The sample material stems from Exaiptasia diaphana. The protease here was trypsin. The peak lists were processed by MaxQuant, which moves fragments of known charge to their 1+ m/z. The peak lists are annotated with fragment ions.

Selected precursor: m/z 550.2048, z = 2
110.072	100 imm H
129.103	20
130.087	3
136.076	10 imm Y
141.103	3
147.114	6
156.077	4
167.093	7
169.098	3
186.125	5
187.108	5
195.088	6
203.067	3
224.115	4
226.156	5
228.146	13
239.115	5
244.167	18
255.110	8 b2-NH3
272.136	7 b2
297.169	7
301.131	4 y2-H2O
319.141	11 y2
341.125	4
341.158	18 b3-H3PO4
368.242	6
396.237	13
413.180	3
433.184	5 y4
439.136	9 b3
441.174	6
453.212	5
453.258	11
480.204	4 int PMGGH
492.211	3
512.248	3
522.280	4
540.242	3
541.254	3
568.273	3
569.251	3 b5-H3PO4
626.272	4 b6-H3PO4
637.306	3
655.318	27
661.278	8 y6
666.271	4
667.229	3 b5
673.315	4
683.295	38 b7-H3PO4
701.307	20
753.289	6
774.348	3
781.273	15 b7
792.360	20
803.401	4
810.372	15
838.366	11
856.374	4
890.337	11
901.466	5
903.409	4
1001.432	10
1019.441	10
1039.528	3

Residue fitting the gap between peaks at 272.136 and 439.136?
The gap equals 167.000 and corresponds to serine (S) with phosphorylation, which has a residue mass of 166.998.

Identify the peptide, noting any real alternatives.
DRS[+79.9663]PMGGHY
Estimated confidence: confident, 99%
Other candidates: none found

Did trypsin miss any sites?
1, on the C-terminal side of R2.

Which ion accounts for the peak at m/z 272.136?
The signal at m/z 272.136 is annotated b2: the first 2 residues (DR), charge 1+.

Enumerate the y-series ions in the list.
y2, y4 and y6.